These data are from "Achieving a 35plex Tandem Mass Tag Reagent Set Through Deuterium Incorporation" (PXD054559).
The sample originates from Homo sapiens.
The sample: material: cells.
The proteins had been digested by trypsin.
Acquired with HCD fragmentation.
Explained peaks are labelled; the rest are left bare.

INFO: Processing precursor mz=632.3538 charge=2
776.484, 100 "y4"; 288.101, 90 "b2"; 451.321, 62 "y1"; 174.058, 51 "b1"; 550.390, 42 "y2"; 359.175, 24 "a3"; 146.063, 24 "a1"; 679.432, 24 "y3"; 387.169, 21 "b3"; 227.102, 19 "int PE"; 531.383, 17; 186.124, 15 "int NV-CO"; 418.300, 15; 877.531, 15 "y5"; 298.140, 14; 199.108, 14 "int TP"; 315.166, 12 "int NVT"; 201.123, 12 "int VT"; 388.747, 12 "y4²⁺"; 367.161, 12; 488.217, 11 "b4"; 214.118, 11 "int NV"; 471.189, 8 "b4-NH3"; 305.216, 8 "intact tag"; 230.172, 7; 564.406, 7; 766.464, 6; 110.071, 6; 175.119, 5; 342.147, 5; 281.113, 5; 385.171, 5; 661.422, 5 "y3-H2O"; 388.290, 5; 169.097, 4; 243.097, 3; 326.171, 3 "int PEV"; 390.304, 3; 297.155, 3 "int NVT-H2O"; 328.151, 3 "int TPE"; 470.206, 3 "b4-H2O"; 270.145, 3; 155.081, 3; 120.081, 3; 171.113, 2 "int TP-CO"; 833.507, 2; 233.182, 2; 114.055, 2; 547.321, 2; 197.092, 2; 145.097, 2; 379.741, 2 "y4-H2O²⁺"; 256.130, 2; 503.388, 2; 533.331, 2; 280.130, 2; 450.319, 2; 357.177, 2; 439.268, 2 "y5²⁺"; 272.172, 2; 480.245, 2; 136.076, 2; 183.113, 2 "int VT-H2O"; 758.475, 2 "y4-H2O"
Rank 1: [Acetyl]-MNVTPEVK[TMTpro]
Certainty: very high
Modifications: acetylation on the N-terminus and a TMTpro tag on K8; Explained intensity: 79%; Cleavages seen: 7 of 7; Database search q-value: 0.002; Protein's organism: Homo sapiens; Measured neutral mass: 1262.693 Da; Stretches of unproven order: none